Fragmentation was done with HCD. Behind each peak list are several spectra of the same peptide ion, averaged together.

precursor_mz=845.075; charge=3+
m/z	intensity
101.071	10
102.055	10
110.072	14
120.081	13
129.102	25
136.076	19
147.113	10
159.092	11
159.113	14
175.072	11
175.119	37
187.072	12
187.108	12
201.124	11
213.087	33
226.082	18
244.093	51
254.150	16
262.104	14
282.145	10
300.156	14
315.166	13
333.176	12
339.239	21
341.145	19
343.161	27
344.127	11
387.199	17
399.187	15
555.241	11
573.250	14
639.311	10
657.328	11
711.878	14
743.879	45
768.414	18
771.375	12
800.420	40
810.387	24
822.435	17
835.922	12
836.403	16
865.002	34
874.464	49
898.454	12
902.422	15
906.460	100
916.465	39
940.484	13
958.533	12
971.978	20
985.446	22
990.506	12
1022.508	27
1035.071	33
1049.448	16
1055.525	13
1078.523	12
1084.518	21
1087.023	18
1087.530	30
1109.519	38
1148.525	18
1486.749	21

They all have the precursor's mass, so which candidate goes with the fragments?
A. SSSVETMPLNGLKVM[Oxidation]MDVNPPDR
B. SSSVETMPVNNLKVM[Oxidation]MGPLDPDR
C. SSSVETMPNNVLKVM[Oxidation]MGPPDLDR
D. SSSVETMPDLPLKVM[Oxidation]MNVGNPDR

D. For the b and y ions, the match counts are 8 for A, 10 for B, 9 for C and 16 for D.

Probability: 0.95
What each peak is:
175.119 → y_1
387.199 → y_3
657.328 → y_6
771.375 → y_7
902.422 → y_8
1049.448 → y_9
1148.525 → y_10
1486.749 → y_13
743.879 → y_13^2+
800.420 → y_14^2+
906.460 → y_16^2+
971.978 → y_17^2+
1022.508 → y_18^2+
1087.023 → y_19^2+
175.072 → b_2
262.104 → b_3
985.446 → y_9-CH4SO
1084.518 → y_10-CH4SO
711.878 → y_13-CH4SO^2+
768.414 → y_14-CH4SO^2+
874.464 → y_16-CH4SO^2+
990.506 → y_18-CH4SO^2+
1078.523 → y_19-NH3^2+
244.093 → b_3-H2O
343.161 → b_4-H2O
573.250 → b_6-H2O
159.113 → int SV-CO
187.108 → int SV
213.087 → int PD
339.239 → int PLK
344.127 → int MPD
102.055 → imm(E)
1087.530 → y_19^2+ 13C